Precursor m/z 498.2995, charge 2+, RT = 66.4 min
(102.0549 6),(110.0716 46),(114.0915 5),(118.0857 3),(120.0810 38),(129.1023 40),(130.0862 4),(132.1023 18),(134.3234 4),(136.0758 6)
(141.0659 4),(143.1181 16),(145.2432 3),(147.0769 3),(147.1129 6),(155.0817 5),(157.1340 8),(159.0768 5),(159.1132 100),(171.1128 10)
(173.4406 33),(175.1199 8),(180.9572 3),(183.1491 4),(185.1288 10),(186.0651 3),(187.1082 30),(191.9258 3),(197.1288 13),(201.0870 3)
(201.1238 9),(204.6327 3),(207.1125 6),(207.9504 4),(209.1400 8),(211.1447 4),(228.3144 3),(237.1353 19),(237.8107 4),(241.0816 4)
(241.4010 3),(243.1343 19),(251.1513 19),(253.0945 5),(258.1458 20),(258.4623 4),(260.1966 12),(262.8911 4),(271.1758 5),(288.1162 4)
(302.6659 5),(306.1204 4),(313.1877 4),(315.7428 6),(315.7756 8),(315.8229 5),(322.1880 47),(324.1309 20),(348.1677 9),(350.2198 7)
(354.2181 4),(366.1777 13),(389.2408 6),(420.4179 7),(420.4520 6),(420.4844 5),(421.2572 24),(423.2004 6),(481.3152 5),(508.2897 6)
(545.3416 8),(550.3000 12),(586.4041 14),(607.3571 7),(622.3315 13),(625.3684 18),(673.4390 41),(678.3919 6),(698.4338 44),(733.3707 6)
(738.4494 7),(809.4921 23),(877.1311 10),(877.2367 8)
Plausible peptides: {"SVALHVEKL": 0.99}
Modified residues: none; Elemental formula: C45H78N12O13; Calculated mass: 994.5811 Da; Precursor error: +3.3 ppm; Measured neutral mass: 994.584 Da; Order not fixed by the main ion series: S1-V2
Marked peaks: 102.0549 imm E, 110.0716 imm H, 114.0915 y1-H2O, 132.1023 y1, 159.1132 a2, 187.1082 b2, 258.1458 b3, 260.1966 y2, 313.1877 y5^2, 322.1880 internal ALH, 348.1677 internal HVE-H2O, 350.2198 internal LHV, 366.1777 internal HVE, 389.2408 y3, 421.2572 internal VALH, 508.2897 b5, 607.3571 b6, 625.3684 y5, 738.4494 y6, 809.4921 y7

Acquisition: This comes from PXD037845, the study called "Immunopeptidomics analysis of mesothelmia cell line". Taxon: Homo sapiens. The peptides were analyzed without enzymatic digestion. The peptides were measured on Orbitrap Fusion.